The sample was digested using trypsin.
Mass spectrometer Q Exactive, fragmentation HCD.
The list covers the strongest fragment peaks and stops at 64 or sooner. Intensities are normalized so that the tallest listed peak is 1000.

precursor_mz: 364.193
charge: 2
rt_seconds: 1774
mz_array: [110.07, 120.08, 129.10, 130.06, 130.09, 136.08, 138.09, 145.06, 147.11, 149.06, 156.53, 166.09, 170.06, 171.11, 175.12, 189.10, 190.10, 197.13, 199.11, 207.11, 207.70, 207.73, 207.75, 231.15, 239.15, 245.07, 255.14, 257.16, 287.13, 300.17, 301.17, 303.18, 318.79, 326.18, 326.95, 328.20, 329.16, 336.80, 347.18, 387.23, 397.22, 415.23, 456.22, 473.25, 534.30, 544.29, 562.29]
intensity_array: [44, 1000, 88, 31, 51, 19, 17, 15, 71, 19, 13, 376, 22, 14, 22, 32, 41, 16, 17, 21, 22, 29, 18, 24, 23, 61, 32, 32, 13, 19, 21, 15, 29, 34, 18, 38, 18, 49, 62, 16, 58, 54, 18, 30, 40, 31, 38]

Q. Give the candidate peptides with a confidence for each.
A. KGAASFF
How sure: fairly high

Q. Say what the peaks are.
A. {"120.08": "imm. F", "166.09": "y1", "199.11": "b5-H2O(2+)", "239.15": "b3-H2O", "257.16": "b3", "287.13": "GAAS internal", "328.20": "b4", "387.23": "a5", "397.22": "b5-H2O", "415.23": "b5", "534.30": "a6", "544.29": "b6-H2O", "562.29": "b6"}

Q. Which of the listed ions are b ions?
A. b3, b4, b5 and b6.

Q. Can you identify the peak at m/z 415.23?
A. The peak at m/z 415.23 is the ion b5, which here means the first 5 residues (KGAAS), charge 1+.

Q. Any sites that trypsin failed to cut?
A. Yes; the enzyme missed 1, after K1.

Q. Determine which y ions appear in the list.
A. y1.